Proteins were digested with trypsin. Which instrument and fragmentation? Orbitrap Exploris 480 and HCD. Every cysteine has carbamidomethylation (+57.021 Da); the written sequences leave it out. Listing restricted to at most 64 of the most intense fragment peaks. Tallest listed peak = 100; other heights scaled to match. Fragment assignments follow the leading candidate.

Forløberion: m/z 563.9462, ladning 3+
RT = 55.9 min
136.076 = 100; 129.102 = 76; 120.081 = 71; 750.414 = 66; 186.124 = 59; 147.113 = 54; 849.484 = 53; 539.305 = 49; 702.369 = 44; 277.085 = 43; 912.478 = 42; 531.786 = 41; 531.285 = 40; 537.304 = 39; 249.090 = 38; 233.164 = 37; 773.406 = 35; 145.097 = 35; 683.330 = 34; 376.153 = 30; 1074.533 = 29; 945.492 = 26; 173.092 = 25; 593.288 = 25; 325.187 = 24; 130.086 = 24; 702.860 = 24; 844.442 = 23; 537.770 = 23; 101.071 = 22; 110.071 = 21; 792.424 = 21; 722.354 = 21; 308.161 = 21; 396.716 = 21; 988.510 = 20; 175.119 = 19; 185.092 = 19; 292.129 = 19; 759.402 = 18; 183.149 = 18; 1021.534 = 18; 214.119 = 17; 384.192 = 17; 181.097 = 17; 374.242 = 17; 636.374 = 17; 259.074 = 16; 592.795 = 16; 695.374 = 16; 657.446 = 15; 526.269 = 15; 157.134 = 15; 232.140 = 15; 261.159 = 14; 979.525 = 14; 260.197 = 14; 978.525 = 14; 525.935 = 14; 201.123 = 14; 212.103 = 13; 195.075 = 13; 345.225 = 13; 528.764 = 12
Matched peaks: y1 = 175.119, y2 = 232.140, y3 = 345.225, y5 = 539.305, y6 = 702.369, y7 = 773.406, y8 = 844.442, y9 = 945.492, y10 = 1074.533, y10^2 = 537.770, y12^2 = 683.330, y14^3 = 525.935, b2 = 212.103, b3 = 325.187, y10-H2O^2 = 528.764, y11-H2O^2 = 592.795, y11-NH3^2 = 593.288, b2-NH3 = 195.075, b3-NH3 = 308.161, int. AYG = 292.129, immonium Q = 101.071, immonium H = 110.071, immonium Y = 136.076, y14^3 M+1 = 526.269
Putative IDs:
1. NPIYQETAAYGHLGR - highly likely
Mods: none; Share of listed intensity explained: 35%; Bond coverage: 12 of 14; Source protein: S-adenosylmethionine synthase (metK, A0A139LJ92); Residues: 375-389; Protein's organism: Bacteroides intestinalis; Observed mass: 1688.817 Da; Order not shown by the fragments: Y4-Q5, G11-H12
Another precursor seems to contribute: M[Oxidation]EVNVYNIK, charge 2, m/z 563.28; its peaks: y1 = 147.113, y2 = 260.197, b2 = 277.085, y3 = 374.242, b3 = 376.153, y4 = 537.304, y5 = 636.374, y6 = 750.414, y7 = 849.484, y8 = 978.525